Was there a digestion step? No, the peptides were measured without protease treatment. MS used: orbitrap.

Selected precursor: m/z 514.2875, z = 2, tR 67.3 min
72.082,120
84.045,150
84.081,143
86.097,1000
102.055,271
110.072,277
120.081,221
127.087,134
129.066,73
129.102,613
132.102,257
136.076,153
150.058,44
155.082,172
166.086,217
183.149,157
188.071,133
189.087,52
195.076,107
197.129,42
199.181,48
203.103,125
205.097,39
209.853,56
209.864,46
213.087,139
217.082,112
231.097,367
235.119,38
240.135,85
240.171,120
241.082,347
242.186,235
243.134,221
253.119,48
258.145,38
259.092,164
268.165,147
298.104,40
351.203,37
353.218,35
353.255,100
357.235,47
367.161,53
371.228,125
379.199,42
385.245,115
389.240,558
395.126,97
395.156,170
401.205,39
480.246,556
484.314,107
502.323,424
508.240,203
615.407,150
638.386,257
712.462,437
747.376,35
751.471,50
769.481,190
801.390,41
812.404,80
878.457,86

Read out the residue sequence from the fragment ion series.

A neutral mass of 1026.560 Da follows from the precursor at m/z 514.2875 with charge 2+.

y series, read from the C-terminus, beginning at water plus a proton (19.018):
y1 132.102: +113.084 = L/I
y3 389.240: +257.138 = a gap that fits E + K, or R + T (order open)
y4 502.323: +113.083 = L/I
y5 615.407: +113.084 = L/I
y6 712.462: +97.055 = P
y7 769.481: +57.019 = G
Spacing between the final y ion and MH+: 258.09 = tentatively E + E

Reading, N- to C-terminus: <258.09>GPLL<257.138>L (unresolved stretches are given as masses). I and L are not distinguished.

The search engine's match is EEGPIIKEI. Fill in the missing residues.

Gap 258.09 -> EE (258.085)
Gap 257.138 -> KE (257.138)
Its calculated mass is 1026.560 Da, and the precursor gives 1026.560.

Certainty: near certain
Peaks accounted for:
84.05 immonium E-H2O
84.08 immonium K-NH3
86.10 immonium L/I
102.06 a1
127.09 GP-CO internal
132.10 y1
155.08 GP internal
231.10 a2
240.14 KE-H2O internal
241.08 b2-H2O
242.19 IK internal
243.13 y2-H2O
258.15 KE internal
259.09 b2
268.17 GPI internal
298.10 b3-H2O
371.23 y3-H2O
385.25 y7 2+
389.24 y3
395.16 b4-H2O
484.31 y4-H2O
502.32 y4
508.24 b5-H2O
615.41 y5
712.46 y6
751.47 y7-H2O
769.48 y7
878.46 b8-H2O